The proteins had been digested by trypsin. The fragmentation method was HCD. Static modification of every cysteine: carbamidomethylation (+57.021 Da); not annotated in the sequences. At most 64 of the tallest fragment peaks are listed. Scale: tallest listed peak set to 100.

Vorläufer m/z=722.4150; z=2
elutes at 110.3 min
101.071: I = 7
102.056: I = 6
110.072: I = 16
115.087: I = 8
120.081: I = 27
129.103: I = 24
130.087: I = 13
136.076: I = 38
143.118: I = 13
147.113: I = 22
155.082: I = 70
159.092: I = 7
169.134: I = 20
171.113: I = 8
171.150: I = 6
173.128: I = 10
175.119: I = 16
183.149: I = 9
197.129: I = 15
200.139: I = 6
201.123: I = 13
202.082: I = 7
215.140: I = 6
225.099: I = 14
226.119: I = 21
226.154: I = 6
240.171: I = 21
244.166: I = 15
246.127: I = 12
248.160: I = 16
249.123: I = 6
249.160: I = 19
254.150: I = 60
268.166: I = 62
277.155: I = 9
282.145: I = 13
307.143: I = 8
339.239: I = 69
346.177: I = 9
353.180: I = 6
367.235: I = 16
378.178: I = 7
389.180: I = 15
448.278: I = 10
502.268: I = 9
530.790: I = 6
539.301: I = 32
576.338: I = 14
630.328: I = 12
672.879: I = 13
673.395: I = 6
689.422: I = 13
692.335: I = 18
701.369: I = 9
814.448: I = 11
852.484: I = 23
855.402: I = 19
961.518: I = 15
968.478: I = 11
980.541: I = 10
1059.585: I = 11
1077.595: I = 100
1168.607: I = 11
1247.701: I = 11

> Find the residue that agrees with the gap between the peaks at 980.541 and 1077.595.
The gap is 97.054, which matches proline (P), residue mass 97.053.

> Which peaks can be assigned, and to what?
101.07 (imm. Q); 129.10 (y1-H2O+); 130.09 (y1-NH3+); 136.08 (imm. Y); 147.11 (y1+); 169.13 (a2+); 197.13 (b2+); 226.15 (a3+); 248.16 (y2+); 254.15 (b3+); 268.17 (PGL internal); 339.24 (a4+); 367.24 (b4+); 389.18 (PQY internal); 448.28 (y4+); 502.27 (LPQY internal); 530.79 (y9-NH3++); 539.30 (y9++); 576.34 (y5+); 630.33 (PQYLQ internal); 672.88 (y12++); 689.42 (y6+); 852.48 (y7+); 980.54 (y8+); 1059.59 (y9-H2O+); 1077.60 (y9+); 1247.70 (y11+)

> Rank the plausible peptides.
1. VPGLPQYLQSLTK	0.99

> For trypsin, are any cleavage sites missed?
Missed cleavages: none.